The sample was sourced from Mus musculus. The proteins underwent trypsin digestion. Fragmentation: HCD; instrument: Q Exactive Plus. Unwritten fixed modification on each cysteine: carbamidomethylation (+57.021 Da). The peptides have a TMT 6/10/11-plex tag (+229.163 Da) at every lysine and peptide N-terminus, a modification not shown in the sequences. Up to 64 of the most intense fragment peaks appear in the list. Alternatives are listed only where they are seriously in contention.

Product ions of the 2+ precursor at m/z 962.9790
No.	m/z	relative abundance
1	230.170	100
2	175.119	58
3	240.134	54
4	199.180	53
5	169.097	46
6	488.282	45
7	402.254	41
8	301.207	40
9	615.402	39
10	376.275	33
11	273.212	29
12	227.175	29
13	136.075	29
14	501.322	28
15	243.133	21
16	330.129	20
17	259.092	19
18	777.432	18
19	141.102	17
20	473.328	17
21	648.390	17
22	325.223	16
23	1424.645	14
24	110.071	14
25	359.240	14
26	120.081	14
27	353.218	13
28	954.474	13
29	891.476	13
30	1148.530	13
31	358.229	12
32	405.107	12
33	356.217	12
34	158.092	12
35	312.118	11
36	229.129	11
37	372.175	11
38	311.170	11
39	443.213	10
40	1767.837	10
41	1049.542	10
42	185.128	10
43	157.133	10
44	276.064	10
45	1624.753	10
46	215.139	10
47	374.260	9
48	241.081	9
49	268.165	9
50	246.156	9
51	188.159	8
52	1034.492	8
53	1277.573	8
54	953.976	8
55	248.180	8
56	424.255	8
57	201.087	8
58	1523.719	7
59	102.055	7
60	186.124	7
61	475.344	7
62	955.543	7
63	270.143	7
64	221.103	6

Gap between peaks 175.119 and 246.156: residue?
Gap: 71.037 | Match: alanine (A) | Residue mass: 71.037

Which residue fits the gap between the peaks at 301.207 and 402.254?
The residue mass of threonine (T) is 101.048, which matches the gap of 101.047.

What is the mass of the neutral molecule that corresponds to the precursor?
It is 1923.943 Da, since (m/z − 1.00728) × 2 gives that value.

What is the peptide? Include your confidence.
ATVFENASICDEIAR
Reliability: 0.99

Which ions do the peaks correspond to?
immonium E: 102.06
immonium F: 120.08
y1-NH3: 158.09
y1: 175.12
y2-NH3: 229.13
cleaved tag: 230.17
y2: 246.16
a1: 273.21
b1: 301.21
y3: 359.24
a2: 374.26
b2: 402.25
int CDE: 405.11
a3: 473.33
y4: 488.28
b3: 501.32
b4: 648.39
b5: 777.43
b6: 891.48
p-H2O++: 953.98
p-NH3++: 954.47
y9: 1034.49
b8: 1049.54
y10: 1148.53
y11: 1277.57
y12: 1424.65
y13: 1523.72
y14: 1624.75